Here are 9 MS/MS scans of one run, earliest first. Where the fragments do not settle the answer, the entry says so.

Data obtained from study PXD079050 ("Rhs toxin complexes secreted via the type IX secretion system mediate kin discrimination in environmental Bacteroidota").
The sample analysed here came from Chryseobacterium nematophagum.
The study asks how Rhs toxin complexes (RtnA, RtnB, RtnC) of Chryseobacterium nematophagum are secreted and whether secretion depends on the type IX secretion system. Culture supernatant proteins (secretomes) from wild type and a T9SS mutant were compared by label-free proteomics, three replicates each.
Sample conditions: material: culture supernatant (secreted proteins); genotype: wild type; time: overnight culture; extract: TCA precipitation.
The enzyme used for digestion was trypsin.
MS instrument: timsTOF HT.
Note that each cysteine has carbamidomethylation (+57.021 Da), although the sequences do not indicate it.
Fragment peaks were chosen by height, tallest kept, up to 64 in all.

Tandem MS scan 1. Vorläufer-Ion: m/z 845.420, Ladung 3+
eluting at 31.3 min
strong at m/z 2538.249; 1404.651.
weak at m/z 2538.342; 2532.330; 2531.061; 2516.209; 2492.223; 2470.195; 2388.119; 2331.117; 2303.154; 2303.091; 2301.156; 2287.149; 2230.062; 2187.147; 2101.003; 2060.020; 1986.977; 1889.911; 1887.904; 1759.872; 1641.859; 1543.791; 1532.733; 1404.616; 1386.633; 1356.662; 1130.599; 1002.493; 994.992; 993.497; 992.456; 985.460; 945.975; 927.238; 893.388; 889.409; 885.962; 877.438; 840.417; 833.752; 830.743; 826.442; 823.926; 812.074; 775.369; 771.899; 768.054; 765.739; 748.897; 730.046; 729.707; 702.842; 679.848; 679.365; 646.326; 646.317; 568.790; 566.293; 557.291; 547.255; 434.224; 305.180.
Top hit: TMDKAVENIKPESVVENTN(deam)ETGK (highly likely); else TMDKAVENIKPESVVEN(deam)TNETGK (less likely)
Monoisotopic mass: 2533.2218 Da | Share of listed intensity explained: 42% | Backbone bonds with an ion: 16 of 22
Annotated peaks, taking the likeliest candidate:
y3	305.180
y4	434.224
b5	547.255
b10-NH3(2+)	557.291
b6	646.326
y13(2+)	702.842
y20(3+)	729.707
y20(3+) isotope	730.046
y21(3+)	768.054
b14(2+)	771.899
b7	775.369
b16-NH3(2+)	877.438
b16(2+)	885.962
b8	889.409
y8	893.388
b9-NH3	985.460
y9	992.456
b18(2+)	993.497
b9	1002.493
b10	1130.599
y13-H2O	1386.633
y13	1404.651
y14	1532.733
b15	1641.859
y16	1759.872
b19	2101.003
y20	2187.147
b20	2230.062
b21	2331.117
b22	2388.119

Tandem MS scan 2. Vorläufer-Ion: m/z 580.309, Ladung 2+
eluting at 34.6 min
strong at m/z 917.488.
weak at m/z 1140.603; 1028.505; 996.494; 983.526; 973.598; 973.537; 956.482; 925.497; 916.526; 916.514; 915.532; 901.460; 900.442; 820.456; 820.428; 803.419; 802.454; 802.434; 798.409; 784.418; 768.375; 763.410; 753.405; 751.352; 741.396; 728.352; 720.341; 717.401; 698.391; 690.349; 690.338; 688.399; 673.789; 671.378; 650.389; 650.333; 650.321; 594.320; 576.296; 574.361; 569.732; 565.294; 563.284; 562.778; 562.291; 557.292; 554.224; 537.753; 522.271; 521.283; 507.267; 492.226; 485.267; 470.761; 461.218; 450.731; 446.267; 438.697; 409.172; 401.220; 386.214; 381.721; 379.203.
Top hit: LEPGLQ(deam)FAQR (more likely than not); else LEPGLQFAQ(deam)R (less likely)
Annotated peaks, taking the likeliest candidate:
b4-H2O	379.203
y8-NH3(2+)	450.731
y4	521.283
y5	650.321
y6	763.410
y7-NH3	803.419
y7	820.428
y8-NH3	900.442
y8	917.488
y9-H2O	1028.505

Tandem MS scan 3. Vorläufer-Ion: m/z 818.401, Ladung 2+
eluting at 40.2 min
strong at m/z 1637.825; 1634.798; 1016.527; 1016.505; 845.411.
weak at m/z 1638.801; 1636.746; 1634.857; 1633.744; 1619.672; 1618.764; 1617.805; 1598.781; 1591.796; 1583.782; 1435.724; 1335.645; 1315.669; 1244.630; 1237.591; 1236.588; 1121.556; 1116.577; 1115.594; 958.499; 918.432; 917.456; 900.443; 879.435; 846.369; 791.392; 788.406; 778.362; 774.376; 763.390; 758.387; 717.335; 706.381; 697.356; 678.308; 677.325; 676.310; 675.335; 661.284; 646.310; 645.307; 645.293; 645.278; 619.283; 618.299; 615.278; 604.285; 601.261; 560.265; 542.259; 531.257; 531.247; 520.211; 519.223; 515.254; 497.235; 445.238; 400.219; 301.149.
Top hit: SNVVDYISLNGT(-h2o)SER (less likely); else SNVVDYISLNGTS(-h2o)ER (less likely); else SNVVDYISLNGTSE(-h2o)R (less likely)
Annotated peaks, taking the likeliest candidate:
b3	301.149
b4	400.219
b5-H2O	497.235
b5	515.254
y5	531.257
y6	645.293
b6-NH3	661.284
b6	678.308
y7	758.387
b7-NH3	774.376
b7	791.392
y8	845.411
y9	958.499
y10	1121.556
y11	1236.588
y11 isotope	1237.591
y12	1335.645

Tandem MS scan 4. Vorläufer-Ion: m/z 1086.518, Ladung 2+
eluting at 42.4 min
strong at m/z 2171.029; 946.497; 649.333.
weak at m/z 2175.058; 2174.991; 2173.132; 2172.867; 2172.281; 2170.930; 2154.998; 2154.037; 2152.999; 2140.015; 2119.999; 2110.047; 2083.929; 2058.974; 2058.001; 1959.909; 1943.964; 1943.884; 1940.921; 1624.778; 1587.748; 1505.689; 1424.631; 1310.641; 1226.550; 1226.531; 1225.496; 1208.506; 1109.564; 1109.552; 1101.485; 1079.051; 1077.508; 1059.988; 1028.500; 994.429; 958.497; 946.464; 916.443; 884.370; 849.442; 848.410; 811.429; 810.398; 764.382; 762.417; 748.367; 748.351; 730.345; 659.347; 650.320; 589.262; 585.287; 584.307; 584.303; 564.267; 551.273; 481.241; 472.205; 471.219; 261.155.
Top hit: N(deam)NIEIYNSNYPSLPAGYGGK (more likely than not); else NN(deam)IEIYNSNYPSLPAGYGGK (less likely)
Annotated peaks, taking the likeliest candidate:
y3	261.155
b4	472.205
y5	481.241
b5	585.287
y7	649.333
b6-H2O	730.345
b6	748.351
y8	762.417
y9	849.442
y10	946.497
p-H2O(2+)	1077.508
y11	1109.564
b10-H2O	1208.506
b10	1226.531
y13	1310.641
b13-H2O	1505.689
y15	1587.748

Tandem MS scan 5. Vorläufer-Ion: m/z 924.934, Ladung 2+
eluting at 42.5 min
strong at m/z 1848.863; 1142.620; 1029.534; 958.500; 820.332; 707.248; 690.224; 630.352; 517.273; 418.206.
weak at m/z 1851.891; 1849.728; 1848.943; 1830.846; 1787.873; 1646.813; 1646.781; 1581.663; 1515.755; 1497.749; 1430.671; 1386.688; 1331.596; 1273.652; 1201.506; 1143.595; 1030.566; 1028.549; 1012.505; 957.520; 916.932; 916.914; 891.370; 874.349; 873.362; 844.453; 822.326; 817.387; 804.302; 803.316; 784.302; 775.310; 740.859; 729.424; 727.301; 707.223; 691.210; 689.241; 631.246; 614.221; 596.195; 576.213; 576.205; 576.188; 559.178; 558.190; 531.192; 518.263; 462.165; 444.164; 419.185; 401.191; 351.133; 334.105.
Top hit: SDMQNMIANN(deam)VIVENR (almost certain)
Monoisotopic mass: 1847.8506 Da | Share of listed intensity explained: 70% | Backbone bonds with an ion: 12 of 15
Annotated peaks:
b3	334.105
y3	418.206
b4	462.165
y4	517.273
b5-H2O	558.190
b5-NH3	559.178
b5	576.205
y5	630.352
b6-H2O	689.241
b6-NH3	690.224
b6	707.248
y6	729.424
b7-NH3	803.316
b7	820.332
y7	844.453
b8-H2O	873.362
b8-NH3	874.349
b8	891.370
y8	958.500
y9-NH3	1012.505
y9	1029.534
y10	1142.620
b11-H2O	1201.506
y11	1273.652
y13-H2O	1497.749
y13	1515.755
y14	1646.813
p	1848.863

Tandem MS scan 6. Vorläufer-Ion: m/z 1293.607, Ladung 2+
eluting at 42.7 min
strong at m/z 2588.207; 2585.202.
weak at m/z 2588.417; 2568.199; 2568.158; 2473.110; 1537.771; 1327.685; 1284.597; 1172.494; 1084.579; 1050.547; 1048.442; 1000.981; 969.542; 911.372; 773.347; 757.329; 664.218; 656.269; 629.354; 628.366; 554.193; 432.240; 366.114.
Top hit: NNDGSVSVSSTPNQDNPLMPVADVK via the M+1 peak (less likely); else NNDGSVSVSSTPNQDN(deam)PLMPVADVK (less likely)
Annotated peaks, taking the likeliest candidate:
y4	432.240
y6	628.366
b7-H2O	656.269
b8	773.347
y9	969.542
b11	1048.442
p-NH3(2+)	1284.597
y14	1537.771
p	2585.202

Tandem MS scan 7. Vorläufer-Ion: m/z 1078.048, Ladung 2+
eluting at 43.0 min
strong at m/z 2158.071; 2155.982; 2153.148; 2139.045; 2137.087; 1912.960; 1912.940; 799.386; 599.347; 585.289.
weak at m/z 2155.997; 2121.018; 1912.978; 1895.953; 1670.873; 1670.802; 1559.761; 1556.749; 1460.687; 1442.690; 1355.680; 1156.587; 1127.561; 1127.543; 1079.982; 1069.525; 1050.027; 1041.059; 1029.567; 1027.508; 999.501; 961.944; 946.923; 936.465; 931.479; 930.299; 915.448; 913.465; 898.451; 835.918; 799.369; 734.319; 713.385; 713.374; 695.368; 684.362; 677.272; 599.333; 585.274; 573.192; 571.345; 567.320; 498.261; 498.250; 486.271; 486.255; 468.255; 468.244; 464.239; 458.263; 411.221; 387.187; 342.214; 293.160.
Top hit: LQ(deam)SGVINSDLQTVDVSSYTK (highly likely)
Monoisotopic mass: 2154.0692 Da | Share of listed intensity explained: 39% | Backbone bonds with an ion: 16 of 19
Annotated peaks:
b4	387.187
y3	411.221
a5	458.263
b5-H2O	468.244
b5	486.255
y4	498.261
a6	571.345
y5	585.289
b6	599.333
y6	684.362
b7-H2O	695.368
b7	713.385
y7	799.386
y8	898.451
y17(2+)	913.465
b9	915.448
y9	999.501
p-NH3(2+)	1069.525
y10	1127.561
b11	1156.587
y12	1355.680
y13	1442.690
y14	1556.749
y18-NH3	1895.953
y18	1912.940

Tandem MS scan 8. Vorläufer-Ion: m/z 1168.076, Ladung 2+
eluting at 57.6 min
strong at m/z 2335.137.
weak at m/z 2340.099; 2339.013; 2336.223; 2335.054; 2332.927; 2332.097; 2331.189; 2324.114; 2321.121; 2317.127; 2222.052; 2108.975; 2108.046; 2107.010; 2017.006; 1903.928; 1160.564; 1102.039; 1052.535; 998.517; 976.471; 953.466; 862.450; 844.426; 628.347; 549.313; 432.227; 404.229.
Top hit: FGNIPVSFNSGSTSYN(deam)INLFR (about even); else FGNIPVSFN(deam)SGSTSYNINLFR (less likely)
Annotated peaks, taking the likeliest candidate:
a4	404.229
b4	432.227
y4	549.313
b6	628.347
b8	862.450
y17	1903.928
y18	2017.006
p	2335.137

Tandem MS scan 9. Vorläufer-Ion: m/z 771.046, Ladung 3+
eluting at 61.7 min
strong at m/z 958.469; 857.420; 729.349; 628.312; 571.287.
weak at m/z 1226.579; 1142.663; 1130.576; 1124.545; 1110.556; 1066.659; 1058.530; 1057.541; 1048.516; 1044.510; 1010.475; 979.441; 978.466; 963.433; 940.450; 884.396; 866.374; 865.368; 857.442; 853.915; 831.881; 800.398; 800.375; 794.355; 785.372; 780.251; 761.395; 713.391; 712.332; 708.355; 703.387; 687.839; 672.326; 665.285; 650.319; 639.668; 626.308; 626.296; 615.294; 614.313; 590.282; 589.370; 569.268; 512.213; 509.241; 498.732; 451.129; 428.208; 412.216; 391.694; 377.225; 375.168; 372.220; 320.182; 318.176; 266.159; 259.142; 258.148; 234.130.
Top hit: GSIFYNNSLWAVTGATGGGYFK via the M+1 peak (about even); else GSIFYN(deam)NSLWAVTGATGGGYFK (less likely); else GSIFYNN(deam)SLWAVTGATGGGYFK (less likely)
Annotated peaks, taking the likeliest candidate:
b3	258.148
y8-H2O(2+)	391.694
y5	571.287
y6	628.312
y7-NH3	712.332
y8	800.398
y9	857.420
b8-NH3	866.374
y10-H2O	940.450
y10	958.469
b9-H2O	978.466
y11	1057.541
y12-H2O	1110.556